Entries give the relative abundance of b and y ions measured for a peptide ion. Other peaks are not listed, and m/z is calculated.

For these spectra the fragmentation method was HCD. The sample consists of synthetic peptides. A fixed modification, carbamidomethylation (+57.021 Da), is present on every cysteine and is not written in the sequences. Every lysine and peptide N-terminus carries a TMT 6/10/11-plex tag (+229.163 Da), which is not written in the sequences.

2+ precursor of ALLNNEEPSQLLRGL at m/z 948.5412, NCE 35
1. 301.207 : 67.63 "b1"
2. 345.224 : 7.04 "y3"
3. 414.291 : 67.63 "b2"
4. 458.309 : 7.04 "y4"
5. 527.375 : 38.04 "b3"
6. 571.393 : 8.45 "y5"
7. 641.418 : 22.53 "b4"
8. 699.451 : 4.23 "y6"
9. 755.461 : 15.49 "b5"
10. 786.483 : 2.82 "y7"
11. 854.483 : 12.67 "b13^2"
12. 882.994 : 5.63 "b14^2"
13. 883.536 : 100.00 "y8"
14. 1012.579 : 23.94 "y9"
15. 1013.547 : 83.11 "b7"
16. 1141.621 : 8.45 "y10"
17. 1197.631 : 7.04 "b9"
18. 1255.664 : 15.49 "y11"
19. 1325.690 : 5.63 "b10"
20. 1369.707 : 28.17 "y12"
21. 1438.774 : 4.23 "b11"
22. 1482.791 : 19.71 "y13"
23. 1551.858 : 1.41 "b12"
24. 1595.875 : 12.67 "y14"

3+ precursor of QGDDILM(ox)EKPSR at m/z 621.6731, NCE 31
1. 175.119 : 14.28 "y1"
2. 358.229 : 14.28 "b1"
3. 358.734 : 57.13 "y4^2"
4. 530.277 : 28.56 "b3"
5. 609.858 : 71.44 "y8^2"
6. 645.304 : 100.00 "b4"
7. 667.371 : 28.56 "y9^2"
8. 752.908 : 28.56 "b9^2"
9. 753.395 : 28.56 "y11^2"
10. 758.388 : 28.56 "b5"
11. 844.950 : 14.28 "b11^2"

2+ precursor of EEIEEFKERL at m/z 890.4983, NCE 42
1. 288.203 : 33.01 "y2"
2. 359.213 : 77.00 "b1"
3. 417.246 : 5.00 "y3"
4. 488.255 : 100.00 "b2"
5. 525.811 : 4.00 "y6^2"
6. 590.332 : 3.00 "y7^2"
7. 601.339 : 26.00 "b3"
8. 646.874 : 4.00 "y8^2"
9. 682.379 : 5.00 "b7^2"
10. 711.396 : 3.00 "y9^2"
11. 730.382 : 34.01 "b4"
12. 746.900 : 10.00 "b8^2"
13. 774.503 : 8.00 "y4"
14. 824.951 : 6.00 "b9^2"
15. 859.425 : 32.01 "b5"
16. 921.572 : 24.00 "y5"
17. 1006.493 : 17.00 "b6"
18. 1050.615 : 21.00 "y6"
19. 1179.657 : 22.00 "y7"
20. 1292.741 : 15.00 "y8"
21. 1421.784 : 11.00 "y9"

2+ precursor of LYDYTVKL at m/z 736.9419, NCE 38
1. 343.254 : 70.02 "b1"
2. 489.360 : 52.00 "y2"
3. 506.318 : 22.00 "b2"
4. 588.428 : 27.00 "y3"
5. 621.345 : 100.00 "b3"
6. 671.395 : 28.00 "b7^2"
7. 689.476 : 24.00 "y4"
8. 784.408 : 16.00 "b4"
9. 852.539 : 46.00 "y5"
10. 885.456 : 29.00 "b5"
11. 967.566 : 20.00 "y6"
12. 984.524 : 17.00 "b6"
13. 1130.630 : 27.00 "y7"

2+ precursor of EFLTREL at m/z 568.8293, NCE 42
1. 132.102 : 26.00 "y1"
2. 359.213 : 60.99 "b1"
3. 417.246 : 14.00 "y3"
4. 438.761 : 31.01 "b5^2"
5. 503.282 : 10.00 "b6^2"
6. 506.281 : 100.00 "b2"
7. 518.293 : 17.00 "y4"
8. 619.365 : 75.00 "b3"
9. 631.377 : 5.00 "y5"
10. 720.413 : 30.00 "b4"
11. 778.446 : 37.99 "y6"

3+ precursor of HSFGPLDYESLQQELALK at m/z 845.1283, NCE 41
1. 329.679 : 16.00 "b4^2"
2. 367.229 : 37.99 "b1"
3. 376.276 : 95.02 "y1"
4. 378.206 : 14.00 "b5^2"
5. 434.748 : 14.00 "b6^2"
6. 454.261 : 34.01 "b2"
7. 489.360 : 66.02 "y2"
8. 492.261 : 100.00 "b7^2"
9. 560.397 : 68.02 "y3"
10. 573.793 : 13.00 "b8^2"
11. 601.330 : 37.99 "b3"
12. 638.314 : 9.00 "b9^2"
13. 658.351 : 66.99 "b4"
14. 673.481 : 40.99 "y4"
15. 681.830 : 5.00 "b10^2"
16. 755.404 : 3.00 "b5"
17. 802.524 : 23.00 "y5"
18. 868.488 : 21.00 "b6"
19. 930.582 : 11.00 "y6"
20. 983.515 : 62.99 "b7"
21. 1058.641 : 5.00 "y7"
22. 1146.578 : 8.00 "b8"
23. 1275.621 : 7.00 "b9"
24. 1362.653 : 5.00 "b10"